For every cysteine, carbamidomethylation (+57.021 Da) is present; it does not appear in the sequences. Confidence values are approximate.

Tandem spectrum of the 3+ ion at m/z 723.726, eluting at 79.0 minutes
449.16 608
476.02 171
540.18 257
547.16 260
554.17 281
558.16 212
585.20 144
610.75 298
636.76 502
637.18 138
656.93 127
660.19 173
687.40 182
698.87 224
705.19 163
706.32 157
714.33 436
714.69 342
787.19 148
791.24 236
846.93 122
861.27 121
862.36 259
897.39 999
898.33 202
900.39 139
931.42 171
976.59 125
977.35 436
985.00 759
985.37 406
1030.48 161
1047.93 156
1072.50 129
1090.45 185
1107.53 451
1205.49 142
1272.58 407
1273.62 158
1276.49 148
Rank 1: TVYLGHLFVGGQPLNESPLK (prob. 90%)
Mods: none | Molecular formula: C101H157N25O28 | Calculated mass: 2168.1630 Da | Matched intensity: 40% | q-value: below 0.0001
Annotated peaks: y6 at 687.40, y8 +PL at 897.39, y16^2 at 846.93, y18^2 +YL at 985.00, b8 at 931.42, b9 +V at 1030.48, b12 +GGQ at 1272.58, b12^2 at 636.76, y8^2 or a4 at 449.16, y8+i at 898.33, b12+i at 1273.62

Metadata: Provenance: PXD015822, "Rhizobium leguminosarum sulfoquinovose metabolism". This sample is of Rhizobium cf. leguminosarum origin. Conditions of this sample: material: whole cell lysate; treatment: sulfoquinovose. Protease for the digest: trypsin. The instrument was LTQ Orbitrap Elite, and the fragmentation method was CID. MS2 resolution: low (0.5 m/z tolerance).